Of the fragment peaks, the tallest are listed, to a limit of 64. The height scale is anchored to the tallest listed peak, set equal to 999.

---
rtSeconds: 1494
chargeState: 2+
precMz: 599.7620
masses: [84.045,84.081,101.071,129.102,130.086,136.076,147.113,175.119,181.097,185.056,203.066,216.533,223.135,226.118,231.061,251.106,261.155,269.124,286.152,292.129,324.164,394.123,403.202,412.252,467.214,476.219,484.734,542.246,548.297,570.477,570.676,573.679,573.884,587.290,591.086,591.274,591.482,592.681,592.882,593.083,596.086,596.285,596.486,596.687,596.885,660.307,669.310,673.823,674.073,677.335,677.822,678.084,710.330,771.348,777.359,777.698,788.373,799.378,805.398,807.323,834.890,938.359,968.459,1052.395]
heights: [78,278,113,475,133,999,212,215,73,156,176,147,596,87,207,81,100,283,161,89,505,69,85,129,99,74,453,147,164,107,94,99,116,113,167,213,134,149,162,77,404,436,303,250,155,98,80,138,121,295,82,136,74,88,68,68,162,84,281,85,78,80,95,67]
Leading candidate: DDYQERMNK
Match confidence: very strong
Molecular formula: C48H75N15O19S
Theoretical neutral mass: 1197.5084 Da
Error: +0.8 ppm
Matched intensity: 43%
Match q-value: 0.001
Observed mass: 1197.509 Da
Residues whose order the peaks leave open: none
Fragment matches: [(147.113, "y1 +K"), (261.155, "y2 +N"), (548.297, "y4 +RM"), (677.335, "y5 +E"), (805.398, "y6 +Q"), (403.202, "y6++"), (968.459, "y7 +Y"), (484.734, "y7++"), (542.246, "y8++ +D"), (231.061, "b2 +DD"), (394.123, "b3 +Y"), (807.323, "b6 +QER"), (938.359, "b7 +M"), (1052.395, "b8 +N"), (129.102, "y1-H2O"), (130.086, "y1-NH3"), (660.307, "y5-NH3"), (788.373, "y6-NH3"), (476.219, "y7-NH3++"), (203.066, "a2"), (84.045, "Imm-E-H2O"), (84.081, "Imm-K-NH3"), (101.071, "Imm-Q"), (136.076, "Imm-Y")]

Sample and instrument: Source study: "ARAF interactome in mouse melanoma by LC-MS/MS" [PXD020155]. The sample under study is from Mus musculus. Sample details: strain: NRAS-mutated mouse melanoma cells; material: cultured melanoma cells; medium: HAM F-12 with 10% fetal bovine serum; extract: anti-ARAF immunoprecipitation, on-bead tryptic digest. Cleaved with trypsin. Precursors were fragmented using HCD; instrument: Q Exactive HF-X.